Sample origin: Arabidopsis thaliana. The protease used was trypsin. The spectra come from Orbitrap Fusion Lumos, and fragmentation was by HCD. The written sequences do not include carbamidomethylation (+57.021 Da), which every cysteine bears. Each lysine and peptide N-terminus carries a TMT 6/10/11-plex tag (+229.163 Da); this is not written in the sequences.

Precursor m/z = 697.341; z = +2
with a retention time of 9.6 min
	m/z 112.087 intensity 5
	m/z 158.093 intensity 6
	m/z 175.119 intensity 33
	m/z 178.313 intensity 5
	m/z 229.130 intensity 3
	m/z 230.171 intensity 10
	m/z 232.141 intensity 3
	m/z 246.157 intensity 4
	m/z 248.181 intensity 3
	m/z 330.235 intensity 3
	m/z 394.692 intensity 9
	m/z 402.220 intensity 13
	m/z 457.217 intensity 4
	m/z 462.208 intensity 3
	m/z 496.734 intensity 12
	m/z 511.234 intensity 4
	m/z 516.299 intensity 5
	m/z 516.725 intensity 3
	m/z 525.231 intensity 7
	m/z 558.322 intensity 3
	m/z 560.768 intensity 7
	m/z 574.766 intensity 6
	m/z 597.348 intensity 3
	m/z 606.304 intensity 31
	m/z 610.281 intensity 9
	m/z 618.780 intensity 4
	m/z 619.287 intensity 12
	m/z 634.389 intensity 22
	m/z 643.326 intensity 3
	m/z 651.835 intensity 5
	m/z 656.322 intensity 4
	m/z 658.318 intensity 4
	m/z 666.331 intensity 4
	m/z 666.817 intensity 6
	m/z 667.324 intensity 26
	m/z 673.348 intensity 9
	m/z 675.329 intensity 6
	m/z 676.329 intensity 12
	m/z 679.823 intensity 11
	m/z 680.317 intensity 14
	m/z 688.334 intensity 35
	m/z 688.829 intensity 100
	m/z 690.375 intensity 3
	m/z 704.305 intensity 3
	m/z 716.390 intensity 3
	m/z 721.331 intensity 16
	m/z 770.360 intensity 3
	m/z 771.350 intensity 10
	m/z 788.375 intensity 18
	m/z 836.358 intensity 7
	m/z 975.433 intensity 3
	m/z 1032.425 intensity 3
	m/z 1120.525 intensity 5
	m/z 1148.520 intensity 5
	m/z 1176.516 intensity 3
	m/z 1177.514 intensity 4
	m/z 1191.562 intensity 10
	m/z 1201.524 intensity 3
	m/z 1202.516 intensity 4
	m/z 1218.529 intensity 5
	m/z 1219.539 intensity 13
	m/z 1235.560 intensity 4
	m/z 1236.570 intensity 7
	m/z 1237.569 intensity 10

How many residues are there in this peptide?
10 residues in total.

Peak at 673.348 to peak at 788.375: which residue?
Difference 115.027, in line with aspartate (D) (residue mass 115.027).

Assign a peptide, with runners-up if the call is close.
GDRDDCTVAR
How sure: high, 99%
Other contenders: n/a

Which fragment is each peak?
688.829 (prec-NH3++); 688.334 (prec-H2O++); 175.119 (y1); 606.304 (y5); 788.375 (b5); 721.331 (y6); 402.220 (b2); 496.734 (y8++); 771.350 (b5-NH3); 230.171 (intact tag); 394.692 (b5++); 610.281 (b9++); 673.348 (b4); 836.358 (y7); 525.231 (b7++); 158.093 (y1-NH3); 574.766 (b8++); 1148.520 (b8); 1120.525 (a8); 112.087 (immonium R-NH3); 656.322 (b4-NH3); 246.157 (y2); 229.130 (y2-NH3); 558.322 (b3); 1032.425 (b7-NH3); 975.433 (y8-NH3); 704.305 (y6-NH3); 770.360 (b5-H2O)

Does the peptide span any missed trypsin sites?
1 missed, following R3.

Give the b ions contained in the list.
b2, b3, b4, b5, b7, b8 and b9.

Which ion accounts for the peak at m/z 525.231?
The annotation at m/z 525.231 is b7++, which stands for the first 7 residues (GDRDDCT), charge 2+.

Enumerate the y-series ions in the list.
y1, y2, y5, y6, y7 and y8.